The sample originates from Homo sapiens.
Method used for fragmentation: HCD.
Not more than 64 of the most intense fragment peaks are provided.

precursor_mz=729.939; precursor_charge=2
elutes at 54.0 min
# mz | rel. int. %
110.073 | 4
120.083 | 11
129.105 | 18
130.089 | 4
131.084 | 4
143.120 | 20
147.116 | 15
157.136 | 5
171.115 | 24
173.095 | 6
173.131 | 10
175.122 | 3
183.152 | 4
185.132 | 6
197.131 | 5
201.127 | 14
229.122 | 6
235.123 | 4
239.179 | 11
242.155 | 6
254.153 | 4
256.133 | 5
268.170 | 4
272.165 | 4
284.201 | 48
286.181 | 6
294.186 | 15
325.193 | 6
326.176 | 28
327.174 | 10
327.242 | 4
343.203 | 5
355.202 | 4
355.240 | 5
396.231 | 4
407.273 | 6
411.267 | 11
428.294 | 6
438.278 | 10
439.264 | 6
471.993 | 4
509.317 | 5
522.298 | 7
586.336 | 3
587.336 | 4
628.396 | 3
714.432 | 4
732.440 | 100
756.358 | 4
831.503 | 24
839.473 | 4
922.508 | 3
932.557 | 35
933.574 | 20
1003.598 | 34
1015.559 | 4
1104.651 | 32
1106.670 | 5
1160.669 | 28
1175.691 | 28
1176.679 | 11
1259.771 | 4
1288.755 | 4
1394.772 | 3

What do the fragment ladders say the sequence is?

From precursor m/z 729.939 and charge 2+, the neutral mass comes to 1457.863 Da.

y ladder (C-terminus first), start = water + proton (19.018):
y1 147.116: +128.098 = K
y2 294.186: +147.070 = F
y3 407.273: +113.087 = L/I
y4 522.298: +115.025 = D
y6 732.440: +210.142 = a gap, perhaps L/I + P
y7 831.503: +99.063 = V
y8 932.557: +101.054 = T
y9 1003.598: +71.041 = A
y10 1104.651: +101.053 = T
y11 1175.691: +71.040 = A
What is left from the last y ion to MH+: 283.18 = unidentified residues

The b series is read from the N-terminus and starts from a proton (1.007):
b2 171.115: +170.108 = a gap, perhaps A + V, or G + L/I
b3 284.201: +113.086 = L/I
b4 355.240: +71.039 = A

These singly charged ions give only part of the sequence: [170.108]LATATV[210.142]DLFK. Leu and Ile weigh the same, so both are written L.

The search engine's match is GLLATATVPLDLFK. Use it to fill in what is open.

The gap of 170.108 is GL, calculated 170.106.
The gap of 210.142 is PL, calculated 210.137.
Whole peptide: calculated 1457.849 Da, measured 1457.863.

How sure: secure, 99%
Labelled peaks: 120.083 [imm. F], 129.105 [y_1-18], 130.089 [y_1-17], 143.120 [a_2], 147.116 [y_1], 157.136 [int(LA-28)], 171.115 [b_2], 173.095 [int(AT)], 173.131 [int(TV-28)], 185.132 [int(LA)], 197.131 [int(VP)], 201.127 [int(TV)], 229.122 [int(LD)], 254.153 [int(ATV-18)], 268.170 [int(LAT-18)], 272.165 [int(ATV)], 284.201 [b_3], 286.181 [int(LAT)], 294.186 [y_2], 326.176 [int(PLD)], 327.242 [a_4], 355.240 [b_4], 407.273 [y_3], 411.267 [int(TVPL)], 438.278 [b_5-18], 439.264 [int(PLDL)], 509.317 [b_6-18], 522.298 [y_4], 586.336 [int(PLDLF)], 714.432 [y_6-18], 732.440 [y_6], 831.503 [y_7], 932.557 [y_8], 1003.598 [y_9], 1104.651 [y_10], 1175.691 [y_11], 1288.755 [y_12]